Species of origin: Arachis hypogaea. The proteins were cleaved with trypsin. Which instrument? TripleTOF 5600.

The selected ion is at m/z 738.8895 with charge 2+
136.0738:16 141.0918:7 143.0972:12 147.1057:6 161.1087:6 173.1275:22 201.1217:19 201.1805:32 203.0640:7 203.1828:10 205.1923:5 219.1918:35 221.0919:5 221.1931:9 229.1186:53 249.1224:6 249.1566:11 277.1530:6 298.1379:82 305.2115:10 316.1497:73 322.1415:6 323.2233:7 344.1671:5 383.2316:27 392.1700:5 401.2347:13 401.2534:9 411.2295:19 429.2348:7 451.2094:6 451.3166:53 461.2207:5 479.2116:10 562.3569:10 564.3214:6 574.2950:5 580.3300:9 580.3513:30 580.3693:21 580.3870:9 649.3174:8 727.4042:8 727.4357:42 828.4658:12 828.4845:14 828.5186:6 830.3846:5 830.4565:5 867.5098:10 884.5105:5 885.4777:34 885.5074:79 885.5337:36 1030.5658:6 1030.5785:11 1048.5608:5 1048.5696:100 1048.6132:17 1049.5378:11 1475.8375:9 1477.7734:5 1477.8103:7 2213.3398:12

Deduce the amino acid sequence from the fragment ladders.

The precursor is at m/z 738.8895, its charge is 2+, and its neutral mass is 1475.764 Da.

y ions in order from the C-terminus, measured from water plus a proton (19.018):
y1 451.3166: +432.2988 = K(+304.21)
y2 580.3693: +129.0527 = E
y3 727.4357: +147.0664 = F
y4 828.4845: +101.0488 = T
y5 885.5074: +57.0229 = G
y6 1048.5608: +163.0534 = Y
Interval from the last y ion to the full peptide (MH+): 428.21 = unidentified residues

b series, N-terminal residue first, counted from a proton (1.007):
b2 229.1186: +228.1113 = a gap consistent with D + L/I, or E + V, or M + P
b3 316.1497: +87.0311 = S
b4 429.2348: +113.0851 = L/I
b6 649.3174: +220.0826 = a gap consistent with G + Y

The steps fix [gap 228.1113]SLYGTFEK(+304.21), where a mass stands for residues that they leave open. L = Leu or Ile.

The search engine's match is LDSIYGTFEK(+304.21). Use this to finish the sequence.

- LD: calculated 228.111, observed 228.1113
Its calculated mass is 1475.781 Da, and the precursor gives 1475.764.

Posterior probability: 0.99
Peak identities:
y1 451.32
y2 580.37
y3 727.44
y4 828.48
y5 885.51
y6 1048.56
b2 229.12
b3 316.15
b4 429.23
b6 649.32
y2-H2O 562.36
y6-H2O 1030.57
b3-H2O 298.14
b4-H2O 411.23
b5-H2O 574.30
a2 201.12
YG internal 221.09
TF internal 249.12
IY internal 277.15
YGT internal 322.14
DSIY internal 479.21
Imm-Y 136.07
cleaved tag 305.21